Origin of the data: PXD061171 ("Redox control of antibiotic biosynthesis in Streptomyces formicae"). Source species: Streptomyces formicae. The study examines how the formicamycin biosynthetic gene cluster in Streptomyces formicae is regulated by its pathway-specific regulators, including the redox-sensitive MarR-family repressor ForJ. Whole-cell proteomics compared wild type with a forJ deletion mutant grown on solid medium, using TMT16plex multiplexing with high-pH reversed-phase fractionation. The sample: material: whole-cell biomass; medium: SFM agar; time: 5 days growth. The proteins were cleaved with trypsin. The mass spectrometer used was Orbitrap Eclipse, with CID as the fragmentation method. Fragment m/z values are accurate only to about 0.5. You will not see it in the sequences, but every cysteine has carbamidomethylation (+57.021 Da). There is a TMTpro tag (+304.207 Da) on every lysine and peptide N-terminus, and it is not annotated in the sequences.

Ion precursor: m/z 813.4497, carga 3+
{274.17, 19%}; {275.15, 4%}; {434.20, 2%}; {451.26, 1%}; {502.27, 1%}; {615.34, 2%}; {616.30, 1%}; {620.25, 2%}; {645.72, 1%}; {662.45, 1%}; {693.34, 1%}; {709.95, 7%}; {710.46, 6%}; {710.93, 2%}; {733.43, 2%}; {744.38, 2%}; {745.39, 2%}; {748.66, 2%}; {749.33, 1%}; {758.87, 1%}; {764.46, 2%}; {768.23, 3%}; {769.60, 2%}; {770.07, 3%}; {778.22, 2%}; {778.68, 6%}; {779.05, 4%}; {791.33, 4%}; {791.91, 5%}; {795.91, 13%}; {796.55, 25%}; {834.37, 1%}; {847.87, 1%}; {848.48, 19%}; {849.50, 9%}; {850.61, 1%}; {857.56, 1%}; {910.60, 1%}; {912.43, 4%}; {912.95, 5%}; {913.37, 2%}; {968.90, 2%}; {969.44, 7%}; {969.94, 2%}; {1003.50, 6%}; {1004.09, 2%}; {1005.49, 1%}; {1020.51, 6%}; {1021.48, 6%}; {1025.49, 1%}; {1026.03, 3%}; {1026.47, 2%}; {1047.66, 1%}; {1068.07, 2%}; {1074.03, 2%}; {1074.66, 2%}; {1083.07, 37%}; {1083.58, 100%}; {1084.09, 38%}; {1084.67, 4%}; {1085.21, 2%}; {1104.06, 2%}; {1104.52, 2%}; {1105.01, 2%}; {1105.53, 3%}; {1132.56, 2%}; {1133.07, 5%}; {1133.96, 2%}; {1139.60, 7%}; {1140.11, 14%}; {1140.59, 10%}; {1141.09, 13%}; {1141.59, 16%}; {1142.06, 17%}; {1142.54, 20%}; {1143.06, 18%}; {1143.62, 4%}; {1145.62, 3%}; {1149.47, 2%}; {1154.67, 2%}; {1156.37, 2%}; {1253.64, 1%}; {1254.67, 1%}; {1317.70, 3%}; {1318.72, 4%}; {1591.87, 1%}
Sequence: EWIDGDEKIEIIDVR
Posterior probability: 0.99
Alternatives: none
Calculated monoisotopic mass: 2437.3350 Da; Mass error: -3.2 ppm; Matched intensity: 34%; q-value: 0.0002; Precursor neutral mass: 2437.327 Da
Annotated peaks:
- 1083.58: b13^2
- 274.17: y2
- 848.48: b4
- 795.91: y11^2
- 849.50: b4 iso1
- 709.95: y9^2
- 1020.51: b6
- 791.33: b8^2
- 912.43: b10^2
- 1132.56: b14^2
- 434.20: b1
- 733.43: b3